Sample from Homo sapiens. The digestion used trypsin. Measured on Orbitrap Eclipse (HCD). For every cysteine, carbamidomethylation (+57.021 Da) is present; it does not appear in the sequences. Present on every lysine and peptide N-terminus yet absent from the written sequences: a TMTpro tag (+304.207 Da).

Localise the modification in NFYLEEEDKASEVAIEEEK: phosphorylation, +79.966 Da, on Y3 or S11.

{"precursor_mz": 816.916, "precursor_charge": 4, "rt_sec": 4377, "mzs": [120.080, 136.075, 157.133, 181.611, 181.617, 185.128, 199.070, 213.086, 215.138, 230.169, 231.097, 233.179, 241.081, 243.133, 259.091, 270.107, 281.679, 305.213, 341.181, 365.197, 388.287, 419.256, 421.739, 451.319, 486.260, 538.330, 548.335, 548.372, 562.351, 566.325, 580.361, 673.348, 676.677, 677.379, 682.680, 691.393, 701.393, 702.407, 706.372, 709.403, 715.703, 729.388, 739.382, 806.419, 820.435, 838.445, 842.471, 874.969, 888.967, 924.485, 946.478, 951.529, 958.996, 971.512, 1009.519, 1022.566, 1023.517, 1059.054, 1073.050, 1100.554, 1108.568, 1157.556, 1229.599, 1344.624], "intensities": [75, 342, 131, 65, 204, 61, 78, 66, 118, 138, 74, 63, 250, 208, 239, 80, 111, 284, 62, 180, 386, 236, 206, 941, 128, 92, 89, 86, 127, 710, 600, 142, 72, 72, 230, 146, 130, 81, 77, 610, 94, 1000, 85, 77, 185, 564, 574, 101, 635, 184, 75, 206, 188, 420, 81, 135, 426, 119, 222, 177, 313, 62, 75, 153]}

Site assignment: S11 (NFYLEEEDKAS[Phospho]EVAIEEEK). ion(s): b3 at 729.388, b4 at 842.471 and b9^2+ at 888.967 | fits: S11 | does not fit: Y3.

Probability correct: 99%
What each peak is: y1 at 451.319, y2 at 580.361, y3 at 709.403, y4 at 838.445, y5 at 951.529, y6 at 1022.566, b1 at 419.256, b2 at 566.325, b3 at 729.388, b4 at 842.471, b5 at 971.512, b6 at 1100.554, b7 at 1229.599, b8 at 1344.624, b9^2+ at 888.967, b10^2+ at 924.485, b14^2+ at 1157.556, y2-H2O at 562.351, y2-H2O^2+ at 281.679, y3-H2O at 691.393, y4-H2O at 820.435, y12-H2O^2+ at 1009.519, b11-H3PO4^2+ at 958.996, b12-H3PO4^2+ at 1023.517, b13-H3PO4^2+ at 1073.050, b14-H3PO4^2+ at 1108.568, a2 at 538.330, a3 at 701.393, internal-AI-CO at 157.133, internal-AI at 185.128, internal-LE-CO at 215.138, internal-EE-CO at 231.097, internal-EE-H2O at 241.081, internal-LE at 243.133, internal-EE at 259.091, internal-DK at 548.335, internal-EDK at 677.379, internal-EEDK at 806.419, imm F at 120.080, imm Y at 136.075, tag ion at 305.213